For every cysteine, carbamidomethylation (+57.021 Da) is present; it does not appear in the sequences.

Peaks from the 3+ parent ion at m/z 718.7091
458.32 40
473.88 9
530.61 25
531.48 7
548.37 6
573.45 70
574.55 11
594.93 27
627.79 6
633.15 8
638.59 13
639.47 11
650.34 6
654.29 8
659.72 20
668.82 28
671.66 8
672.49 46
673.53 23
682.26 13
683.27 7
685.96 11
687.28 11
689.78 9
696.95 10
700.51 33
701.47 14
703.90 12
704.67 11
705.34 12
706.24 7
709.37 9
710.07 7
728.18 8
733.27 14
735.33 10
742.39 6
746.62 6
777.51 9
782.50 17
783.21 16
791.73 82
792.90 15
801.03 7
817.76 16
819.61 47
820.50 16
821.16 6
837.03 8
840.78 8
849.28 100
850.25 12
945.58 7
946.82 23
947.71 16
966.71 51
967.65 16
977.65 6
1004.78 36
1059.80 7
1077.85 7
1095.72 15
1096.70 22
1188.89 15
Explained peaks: 458.32 y4+ | 573.45 y5+ +D | 672.49 y6+ +V | 819.61 y7+ +F | 966.71 y8+ +F | 1095.72 y9+ +E | 548.37 y9++ | 705.34 y12++ +AEI | 685.96 y17+++ | 746.62 b6+ | 817.76 b7+ +A | 473.88 b8++ +E | 1059.80 b9+ +I | 530.61 b9++ | 1188.89 b10+ +E | 594.93 b10++ | 668.82 b11++ +F | 791.73 b13++ +FV | 849.28 b14++ +D | 1004.78 b17++ +PVD | 659.72 b11-H2O++ | 733.27 b12-H2O++ | 574.55 y5+ isotope | 673.53 y6+ isotope | 820.50 y7+ isotope | 967.65 y8+ isotope
Suggested sequence: VREFTLAEIEFFVDPVDK
Est. probability: 0.99
PTMs: none | Formula: C101H152N22O30 | Theoretical neutral mass: 2153.1045 Da | Precursor mass error: +0.5 ppm | Share of listed intensity explained: 64% | Backbone bonds with an ion: 11 of 17 | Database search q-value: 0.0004 | Order not shown by the fragments: R2-L6, P15-D17

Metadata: The sample under study is from Selaginella moellendorffii. Sample conditions: run type: fraction series; material: green tissue; extract: native protein extract, size exclusion chromatography; fraction: SEC fraction 33. The digest was prepared with trypsin. Note that the instrument was Orbitrap Fusion Lumos. Fragment masses are of low resolution, good to about 0.5 m/z.